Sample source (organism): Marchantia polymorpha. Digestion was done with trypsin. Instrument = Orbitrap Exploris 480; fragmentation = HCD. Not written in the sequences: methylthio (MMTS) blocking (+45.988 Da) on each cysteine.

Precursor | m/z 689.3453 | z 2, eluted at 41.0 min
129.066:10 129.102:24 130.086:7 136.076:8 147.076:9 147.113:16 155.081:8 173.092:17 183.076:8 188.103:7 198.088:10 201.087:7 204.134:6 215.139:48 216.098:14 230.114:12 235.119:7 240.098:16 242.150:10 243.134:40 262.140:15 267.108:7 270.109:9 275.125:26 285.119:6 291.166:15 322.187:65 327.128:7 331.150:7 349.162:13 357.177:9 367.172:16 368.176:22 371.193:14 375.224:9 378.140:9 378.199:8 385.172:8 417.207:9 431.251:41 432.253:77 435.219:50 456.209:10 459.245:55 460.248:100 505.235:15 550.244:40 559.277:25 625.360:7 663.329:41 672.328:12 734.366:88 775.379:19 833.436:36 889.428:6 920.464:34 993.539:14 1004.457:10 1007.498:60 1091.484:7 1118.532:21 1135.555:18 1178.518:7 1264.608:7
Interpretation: IEQSSVALDGSSGK (confident)
Modified residues: none; Molecular formula: C56H96N16O24; Monoisotopic mass: 1376.6783 Da; Bonds covered: 13 of 13; Protein: CHD3-type chromatin-remodeling factor PICKLE (AXG93_3104s1030, A0A176WQC4)
Matched peaks:
734.366 y8
1007.498 y11
435.219 y5
215.139 a2
663.329 y7
243.134 b2
550.244 y6
833.436 y9
920.464 y10
559.277 y12-H2O 2+
129.102 y1-H2O
1118.532 y12-NH3
1135.555 y12
147.113 y1
291.166 y3
216.098 int QS
371.193 b3
198.088 int QS-H2O
417.207 y5-H2O
357.177 int ALDG
378.199 y4
1264.608 y13
188.103 int QS-CO
130.086 y1-NH3
204.134 y2